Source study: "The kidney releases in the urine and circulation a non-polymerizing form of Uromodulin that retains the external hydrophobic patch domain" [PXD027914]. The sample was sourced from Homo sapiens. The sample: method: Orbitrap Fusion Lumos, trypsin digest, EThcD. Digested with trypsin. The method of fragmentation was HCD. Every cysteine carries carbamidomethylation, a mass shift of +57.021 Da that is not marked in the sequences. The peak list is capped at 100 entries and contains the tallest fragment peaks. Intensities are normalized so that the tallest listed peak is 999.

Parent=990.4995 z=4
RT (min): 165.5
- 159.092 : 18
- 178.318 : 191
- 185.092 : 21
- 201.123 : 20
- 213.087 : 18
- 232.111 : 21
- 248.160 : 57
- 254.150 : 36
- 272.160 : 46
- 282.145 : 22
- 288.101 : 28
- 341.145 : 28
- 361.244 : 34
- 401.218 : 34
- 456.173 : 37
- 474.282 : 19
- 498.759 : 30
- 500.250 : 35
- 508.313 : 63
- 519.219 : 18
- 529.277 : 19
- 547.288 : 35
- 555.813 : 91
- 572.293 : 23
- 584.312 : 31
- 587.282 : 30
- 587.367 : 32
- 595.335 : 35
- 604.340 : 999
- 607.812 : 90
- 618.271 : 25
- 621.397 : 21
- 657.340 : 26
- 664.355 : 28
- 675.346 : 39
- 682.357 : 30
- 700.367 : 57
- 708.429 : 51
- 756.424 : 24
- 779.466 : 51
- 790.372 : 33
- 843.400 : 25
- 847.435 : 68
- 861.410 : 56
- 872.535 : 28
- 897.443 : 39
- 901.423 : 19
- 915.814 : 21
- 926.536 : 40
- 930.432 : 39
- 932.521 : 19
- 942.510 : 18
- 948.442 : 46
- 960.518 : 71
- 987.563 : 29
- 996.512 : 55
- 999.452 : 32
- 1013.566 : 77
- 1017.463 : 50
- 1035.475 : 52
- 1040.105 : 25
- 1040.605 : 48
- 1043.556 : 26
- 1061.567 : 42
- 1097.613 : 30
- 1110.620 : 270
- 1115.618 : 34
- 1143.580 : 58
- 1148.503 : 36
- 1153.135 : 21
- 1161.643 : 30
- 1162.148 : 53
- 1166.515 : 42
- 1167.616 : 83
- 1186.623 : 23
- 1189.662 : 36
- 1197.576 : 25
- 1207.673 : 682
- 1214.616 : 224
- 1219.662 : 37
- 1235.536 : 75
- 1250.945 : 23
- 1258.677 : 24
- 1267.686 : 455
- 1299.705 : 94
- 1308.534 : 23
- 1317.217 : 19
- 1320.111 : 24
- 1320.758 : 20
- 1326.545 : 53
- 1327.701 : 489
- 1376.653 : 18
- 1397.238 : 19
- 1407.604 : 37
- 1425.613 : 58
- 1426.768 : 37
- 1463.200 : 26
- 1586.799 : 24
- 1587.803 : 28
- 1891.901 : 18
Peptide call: GLTFQQN(deam)ASSMCVPDQDTAIRVFAIPPSFASIFLTK (firm, 98%)
PTMs: deamidation on N7 | Theoretical neutral mass: 3957.9645 Da | Error: +1.1 ppm | Matched intensity: 64% | Bonds covered: 24 of 35 | Observed mass: 3957.969 Da | Order not fixed by the main ion series: G1-T3, F4-Q5, P14-D15, T18-A24, T35-K36
Fragment annotation: 248.160 y2, 361.244 y3, 508.313 y4, 621.397 y5, 708.429 y6, 779.466 y7, 926.536 y8, 1013.566 y9, 1110.620 y10, 555.813 y10^2+, 1207.673 y11, 604.340 y11^2+, 1320.758 y12, 1040.105 y19^2+, 1097.613 y20^2+, 1161.643 y21^2+, 1267.686 y23^2+, 1317.217 y24^2+, 1397.238 y25^2+, 272.160 b3, 547.288 b5, 675.346 b6, 790.372 b7, 861.410 b8, 948.442 b9, 1035.475 b10, 1166.515 b11, 1326.545 b12, 1425.613 b13, 1320.111 b24^2+, 1376.653 b25^2+, 1189.662 y11-H2O, 595.335 y11-H2O^2+, 1153.135 y21-NH3^2+, 1258.677 y23-H2O^2+, 254.150 b3-H2O, 401.218 b4-H2O, 529.277 b5-H2O, 657.340 b6-H2O, 843.400 b8-H2O, 930.432 b9-H2O, 1017.463 b10-H2O, 1148.503 b11-H2O, 1308.534 b12-H2O, 1407.604 b13-H2O, 185.092 int(PS), 201.123 int(SI), 213.087 int(PD), 282.145 int(PPS), 341.145 int(PDQ), 456.173 int(PDQD), 474.282 int(RVFA), 500.250 int(PPSFA), 519.219 int(FQQN(deam)), 587.282 int(PPSFAS), 1040.605 y19^2+ 13C, 1162.148 y21^2+ 13C